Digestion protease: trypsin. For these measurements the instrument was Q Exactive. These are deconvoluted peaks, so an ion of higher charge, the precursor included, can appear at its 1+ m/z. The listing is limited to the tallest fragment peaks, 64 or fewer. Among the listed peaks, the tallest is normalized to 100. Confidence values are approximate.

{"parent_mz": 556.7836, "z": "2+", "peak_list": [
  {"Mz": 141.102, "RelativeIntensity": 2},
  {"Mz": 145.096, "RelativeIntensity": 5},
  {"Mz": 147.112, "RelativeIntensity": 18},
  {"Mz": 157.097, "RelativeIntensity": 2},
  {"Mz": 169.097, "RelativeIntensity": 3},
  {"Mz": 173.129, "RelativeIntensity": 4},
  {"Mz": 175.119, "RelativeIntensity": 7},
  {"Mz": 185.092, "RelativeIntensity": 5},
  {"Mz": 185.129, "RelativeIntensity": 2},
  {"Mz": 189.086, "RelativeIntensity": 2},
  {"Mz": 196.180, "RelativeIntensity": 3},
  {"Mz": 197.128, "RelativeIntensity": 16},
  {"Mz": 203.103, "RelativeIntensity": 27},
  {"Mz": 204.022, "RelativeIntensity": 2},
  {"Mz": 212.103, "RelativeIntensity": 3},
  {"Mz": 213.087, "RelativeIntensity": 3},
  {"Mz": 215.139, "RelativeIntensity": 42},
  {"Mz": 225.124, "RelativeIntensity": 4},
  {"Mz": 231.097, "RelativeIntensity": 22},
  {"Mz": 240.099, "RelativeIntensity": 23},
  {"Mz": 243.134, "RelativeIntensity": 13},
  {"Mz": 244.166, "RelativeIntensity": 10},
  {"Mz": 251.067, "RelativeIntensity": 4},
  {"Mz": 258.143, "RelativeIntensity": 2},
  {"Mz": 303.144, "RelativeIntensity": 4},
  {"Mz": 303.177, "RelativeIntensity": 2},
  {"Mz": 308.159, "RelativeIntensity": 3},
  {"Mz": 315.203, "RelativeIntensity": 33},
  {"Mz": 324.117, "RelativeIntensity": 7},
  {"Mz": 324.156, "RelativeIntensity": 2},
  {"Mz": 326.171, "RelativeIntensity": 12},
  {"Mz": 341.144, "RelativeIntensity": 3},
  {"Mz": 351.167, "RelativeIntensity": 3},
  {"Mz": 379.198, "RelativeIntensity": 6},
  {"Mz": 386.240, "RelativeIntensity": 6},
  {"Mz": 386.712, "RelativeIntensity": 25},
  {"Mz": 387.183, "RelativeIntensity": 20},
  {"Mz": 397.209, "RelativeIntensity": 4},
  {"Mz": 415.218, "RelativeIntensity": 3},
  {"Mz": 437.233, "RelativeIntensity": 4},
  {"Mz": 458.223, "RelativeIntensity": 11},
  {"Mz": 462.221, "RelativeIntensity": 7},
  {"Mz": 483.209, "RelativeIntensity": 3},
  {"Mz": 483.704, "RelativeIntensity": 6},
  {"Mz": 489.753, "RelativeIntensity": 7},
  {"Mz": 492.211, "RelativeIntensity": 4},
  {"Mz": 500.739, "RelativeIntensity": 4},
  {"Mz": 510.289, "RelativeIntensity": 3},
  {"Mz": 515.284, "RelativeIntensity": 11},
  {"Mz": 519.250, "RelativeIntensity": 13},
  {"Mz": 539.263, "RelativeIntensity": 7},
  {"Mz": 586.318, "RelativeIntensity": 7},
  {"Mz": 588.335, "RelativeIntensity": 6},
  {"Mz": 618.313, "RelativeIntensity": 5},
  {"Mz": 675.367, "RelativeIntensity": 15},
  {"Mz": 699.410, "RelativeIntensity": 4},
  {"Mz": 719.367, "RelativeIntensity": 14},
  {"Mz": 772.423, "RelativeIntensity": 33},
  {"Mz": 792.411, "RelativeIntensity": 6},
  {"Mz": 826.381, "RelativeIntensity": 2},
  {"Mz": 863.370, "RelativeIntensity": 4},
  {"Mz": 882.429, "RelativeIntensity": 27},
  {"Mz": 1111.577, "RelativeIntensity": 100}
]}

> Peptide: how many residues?
11 residues long.

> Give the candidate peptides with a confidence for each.
(pyro)-QQTPSTTAPAK (0.99)

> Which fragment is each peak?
[(315.20, "y3"), (772.42, "y8"), (386.71, "y8^2"), (240.10, "b2"), (147.11, "y1"), (675.37, "y7"), (458.22, "int(PSTTA)"), (324.12, "b3-17"), (386.24, "y4"), (588.34, "y6"), (437.23, "y9^2"), (341.14, "b3"), (212.10, "a2")]

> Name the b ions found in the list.
b2 and b3.

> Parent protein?
Nuclear Pore complex Protein (npp-9, Q86G90), residues 646 to 656.